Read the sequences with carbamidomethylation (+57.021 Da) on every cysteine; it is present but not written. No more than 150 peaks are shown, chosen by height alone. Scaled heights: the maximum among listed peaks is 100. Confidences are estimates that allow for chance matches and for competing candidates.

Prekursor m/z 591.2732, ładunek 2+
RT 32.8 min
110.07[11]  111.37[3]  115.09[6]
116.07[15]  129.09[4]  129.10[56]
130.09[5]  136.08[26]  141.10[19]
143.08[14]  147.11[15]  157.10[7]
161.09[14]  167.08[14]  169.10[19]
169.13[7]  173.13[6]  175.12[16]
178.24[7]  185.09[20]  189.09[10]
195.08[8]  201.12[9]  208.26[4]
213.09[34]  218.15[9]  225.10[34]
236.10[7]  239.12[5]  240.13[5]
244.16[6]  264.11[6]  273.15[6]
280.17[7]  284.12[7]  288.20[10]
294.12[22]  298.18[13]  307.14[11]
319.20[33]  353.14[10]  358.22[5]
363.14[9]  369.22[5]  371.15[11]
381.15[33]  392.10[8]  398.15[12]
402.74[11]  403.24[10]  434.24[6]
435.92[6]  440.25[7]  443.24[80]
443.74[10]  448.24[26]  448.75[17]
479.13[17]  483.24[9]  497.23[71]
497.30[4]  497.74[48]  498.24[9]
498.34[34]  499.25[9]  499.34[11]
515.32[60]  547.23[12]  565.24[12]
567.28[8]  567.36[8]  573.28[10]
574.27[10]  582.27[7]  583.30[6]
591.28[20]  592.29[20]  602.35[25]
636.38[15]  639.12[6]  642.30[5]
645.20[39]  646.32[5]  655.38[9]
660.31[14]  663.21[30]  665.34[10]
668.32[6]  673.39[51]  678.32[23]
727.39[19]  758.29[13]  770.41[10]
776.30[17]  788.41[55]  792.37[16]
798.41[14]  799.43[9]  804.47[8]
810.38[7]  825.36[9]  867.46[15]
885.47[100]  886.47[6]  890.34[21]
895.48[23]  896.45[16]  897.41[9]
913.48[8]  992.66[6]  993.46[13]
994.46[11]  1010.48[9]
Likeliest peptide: STPACS[Phospho]PILR
Certainty: high, 99%
Molecular formula: C46H81N14O18PS
Calculated monoisotopic mass: 1180.5312 Da
Precursor mass error: +0.6 ppm
Intensity explained: 20%
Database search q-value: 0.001
Source protein: Protein Aster-B (Gramd1b, Q80TI0)
Position in protein: 16-25
Residues the ladder does not order: S1-T2, P3-A4, P7-I8
What each peak is: y1 175.12, y2 288.20, y4 498.34, y5 665.34, y6 825.36, y8 993.46, y8(2+) 497.23, b2 189.09, y5-H3PO4 567.36, y6-H3PO4 727.39, y8-H3PO4 895.48, y8-H3PO4(2+) 448.24, a2 161.09, prec-H2O(2+) 582.27, y8-H3PO4(2+) 13C 448.75, y8(2+) 13C 497.74, y8(2+) 13C2 498.24, y4 13C 499.34, y8 13C 994.46

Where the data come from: This one is from Mus musculus. Sample details: strain: C57; material: sensorimotor cortex homogenate; treatment: alpha-synuclein preformed fibrils; time: 3 months post-injection; extract: phosphopeptide enrichment (PolyMAC). Enzyme: trypsin. How were the spectra acquired? On Orbitrap Fusion Lumos, using HCD.